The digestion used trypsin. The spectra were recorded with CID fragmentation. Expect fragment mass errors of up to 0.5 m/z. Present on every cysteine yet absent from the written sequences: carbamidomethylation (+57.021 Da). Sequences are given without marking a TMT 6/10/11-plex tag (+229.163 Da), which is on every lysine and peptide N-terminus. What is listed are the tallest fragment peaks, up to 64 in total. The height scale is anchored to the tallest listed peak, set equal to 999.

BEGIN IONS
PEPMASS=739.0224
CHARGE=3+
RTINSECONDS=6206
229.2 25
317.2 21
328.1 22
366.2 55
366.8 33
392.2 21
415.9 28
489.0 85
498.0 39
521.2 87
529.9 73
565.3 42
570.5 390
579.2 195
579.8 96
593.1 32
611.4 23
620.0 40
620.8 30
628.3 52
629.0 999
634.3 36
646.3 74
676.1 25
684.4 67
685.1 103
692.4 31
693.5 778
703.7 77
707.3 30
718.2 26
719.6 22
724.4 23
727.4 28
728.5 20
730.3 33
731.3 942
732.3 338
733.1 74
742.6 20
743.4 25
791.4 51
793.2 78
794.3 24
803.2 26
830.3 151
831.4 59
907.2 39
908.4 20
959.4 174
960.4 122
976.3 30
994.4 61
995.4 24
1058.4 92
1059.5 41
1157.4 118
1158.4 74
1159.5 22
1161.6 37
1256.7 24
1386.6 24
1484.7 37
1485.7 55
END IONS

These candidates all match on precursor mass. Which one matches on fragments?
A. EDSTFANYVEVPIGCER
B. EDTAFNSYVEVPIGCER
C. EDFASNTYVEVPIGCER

Choose B, EDTAFNSYVEVPIGCER. Matched b and y ions per candidate: 16 for A, 18 for B and 16 for C.

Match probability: 99%
Assigned peaks:
m/z 366.2: y6^2+
m/z 521.2: y4 or y9-NH3^2+
m/z 570.5: b8-H2O^2+
m/z 579.2: b8^2+
m/z 611.4: y10^2+
m/z 628.3: b4-H2O
m/z 629.0: b9^2+
m/z 634.3: y5
m/z 684.4: b10-H2O^2+
m/z 693.5: b10^2+
m/z 731.3: y6
m/z 732.3: y6 isotope
m/z 791.4: b12^2+
m/z 793.2: b5
m/z 794.3: b5 isotope
m/z 830.3: y7
m/z 831.4: y7 isotope
m/z 907.2: b6
m/z 908.4: b6 isotope
m/z 959.4: y8
m/z 960.4: y8 isotope
m/z 976.3: b7-H2O
m/z 994.4: b7
m/z 995.4: b7 isotope
m/z 1058.4: y9
m/z 1059.5: y9 isotope
m/z 1157.4: b8
m/z 1158.4: b8 isotope
m/z 1484.7: b11